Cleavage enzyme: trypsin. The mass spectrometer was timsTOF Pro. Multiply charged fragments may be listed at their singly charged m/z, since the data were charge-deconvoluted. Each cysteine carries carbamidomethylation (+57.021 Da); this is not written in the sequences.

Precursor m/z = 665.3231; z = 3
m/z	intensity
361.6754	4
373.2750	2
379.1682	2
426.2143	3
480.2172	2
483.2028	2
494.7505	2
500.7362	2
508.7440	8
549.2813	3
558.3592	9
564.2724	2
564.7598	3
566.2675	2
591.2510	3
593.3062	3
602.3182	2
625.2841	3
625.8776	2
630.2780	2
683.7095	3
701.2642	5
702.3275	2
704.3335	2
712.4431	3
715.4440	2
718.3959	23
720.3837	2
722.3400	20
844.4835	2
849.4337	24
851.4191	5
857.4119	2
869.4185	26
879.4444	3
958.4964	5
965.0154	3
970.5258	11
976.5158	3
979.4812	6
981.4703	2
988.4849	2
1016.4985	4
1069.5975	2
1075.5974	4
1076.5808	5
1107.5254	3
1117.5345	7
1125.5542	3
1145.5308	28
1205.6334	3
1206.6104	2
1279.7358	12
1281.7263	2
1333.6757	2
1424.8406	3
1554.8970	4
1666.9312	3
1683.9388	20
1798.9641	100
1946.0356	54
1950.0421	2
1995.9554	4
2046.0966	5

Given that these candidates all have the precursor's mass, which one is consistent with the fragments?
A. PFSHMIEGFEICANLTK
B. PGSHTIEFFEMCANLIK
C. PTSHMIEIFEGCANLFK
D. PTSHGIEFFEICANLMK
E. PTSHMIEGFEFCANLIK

Option B. Matching b and y ions: 0 for A, 14 for B, 0 for C, 10 for D and 4 for E.

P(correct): 0.99
Peaks accounted for: b7++ at 361.6754 | y3 at 373.2750 | b4 at 379.1682 | b8-H2O++ at 426.2143 | b5 at 480.2172 | b9++ at 508.7440 | y5 at 558.3592 | b10-H2O++ at 564.2724 | b6 at 593.3062 | b7-H2O at 704.3335 | y6 at 718.3959 | b7 at 722.3400 | y7 at 849.4337 | b8-H2O at 851.4191 | b8 at 869.4185 | a9 at 988.4849 | b9 at 1016.4985 | y9-H2O at 1107.5254 | a10 at 1117.5345 | y9 at 1125.5542 | b10 at 1145.5308